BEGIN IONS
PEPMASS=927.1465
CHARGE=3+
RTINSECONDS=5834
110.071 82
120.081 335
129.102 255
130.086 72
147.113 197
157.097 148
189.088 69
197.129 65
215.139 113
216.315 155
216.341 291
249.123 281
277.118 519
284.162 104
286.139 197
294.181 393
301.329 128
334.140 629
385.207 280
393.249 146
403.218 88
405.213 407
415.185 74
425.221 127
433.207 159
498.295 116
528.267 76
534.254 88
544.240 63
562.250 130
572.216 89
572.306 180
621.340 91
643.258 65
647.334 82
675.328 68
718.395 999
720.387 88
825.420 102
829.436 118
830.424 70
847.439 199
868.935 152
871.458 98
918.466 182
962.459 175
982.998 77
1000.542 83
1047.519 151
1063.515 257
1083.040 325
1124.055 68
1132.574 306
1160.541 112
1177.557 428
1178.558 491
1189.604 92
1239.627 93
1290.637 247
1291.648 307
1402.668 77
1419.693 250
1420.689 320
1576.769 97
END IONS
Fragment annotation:
* 147.11 = y1
* 825.42 = y14^2+
* 868.94 = y15^2+
* 918.47 = y16^2+
* 983.00 = y17^2+
* 1047.52 = y18^2+
* 1083.04 = y19^2+
* 1132.57 = y20^2+
* 1239.63 = y22^2+
* 189.09 = b2
* 403.22 = b4
* 129.10 = y1-H2O
* 130.09 = y1-NH3
* 1124.06 = y20-NH3^2+
* 284.16 = b3-H2O
* 385.21 = b4-H2O
* 498.30 = b5-H2O
* 110.07 = immonium H
* 120.08 = immonium F
Sequence: STITIVAEEVSGTNDYVQLTFRAHK
How sure: strong
PTMs: none; Precursor error: -0.4 ppm; Intensity explained: 25%; Protein: Copine-6 (Cpne6, Q9Z140); Residues: 138-162
Probable co-eluting peptide: FEGVELNTDEPPMVFK [z=2] - b2 277.12, y2 294.18, b3 334.14, y3 393.25, b4 433.21, b5 562.25, y5 621.34, y6 718.40, y7 847.44, y8 962.46, y9 1063.52, y10 1177.56, y11 1290.64

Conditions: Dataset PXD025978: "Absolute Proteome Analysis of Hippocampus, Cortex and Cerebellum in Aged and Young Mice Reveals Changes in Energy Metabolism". Sample: Mus musculus. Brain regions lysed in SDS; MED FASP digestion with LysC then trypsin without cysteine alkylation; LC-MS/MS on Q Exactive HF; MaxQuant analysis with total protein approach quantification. Protein digestion was performed with trypsin. Instrument and fragmentation method: Q Exactive HF, HCD.